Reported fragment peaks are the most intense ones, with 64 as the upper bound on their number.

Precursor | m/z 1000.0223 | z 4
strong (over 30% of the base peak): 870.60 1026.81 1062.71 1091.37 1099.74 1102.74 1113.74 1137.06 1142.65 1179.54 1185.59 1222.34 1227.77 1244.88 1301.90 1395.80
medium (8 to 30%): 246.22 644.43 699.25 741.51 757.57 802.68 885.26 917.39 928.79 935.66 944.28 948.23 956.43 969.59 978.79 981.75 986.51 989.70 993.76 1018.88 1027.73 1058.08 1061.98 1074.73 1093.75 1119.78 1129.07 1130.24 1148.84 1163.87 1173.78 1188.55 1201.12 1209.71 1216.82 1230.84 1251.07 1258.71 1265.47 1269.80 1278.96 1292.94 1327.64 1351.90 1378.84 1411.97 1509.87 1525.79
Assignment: SLLGRDVTFLKNC[+57.0215]VGPEVEAAC[+57.0215]ANPANGSVILLENLR
Confidence in the match: 99%
Modified residues: carbamidomethylation on C13 and carbamidomethylation on C22
Formula: C172H286N50O55S2
Calculated mass: 3996.0561 Da
Backbone bonds with an ion: 18 of 36
Protein's organism: Pogona vitticeps
Measured neutral mass: 3996.060 Da
Order not shown by the fragments: S1-V7, T8-F9, N12-V14, G15-E17, C22-A23, P25-A26, G28-S29, L33-R37
Assignments: 1301.90: b24++ | 1227.77: y11 | 1395.80: y13 | 1113.74: y10 | 1102.74: b10 | 870.60: y7 | 1244.88: b23++ | 644.43: y5 | 944.28: b17++ | 1058.08: b19++ | 993.76: b18++ | 757.57: y6 | 969.59: y8 | 1093.75: b20++ | 1378.84: y13-NH3 | 989.70: b9 | 1129.07: b21++ | 1292.94: b24-H2O++ | 802.68: b14++ | 741.51: b7 | 1509.87: y14 | 1074.73: a10 | 1230.84: b11

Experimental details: Species: Pogona vitticeps. The digesting enzyme was trypsin. Instrument = Orbitrap Fusion Lumos. Fragment masses are of low resolution, good to about 0.5 m/z.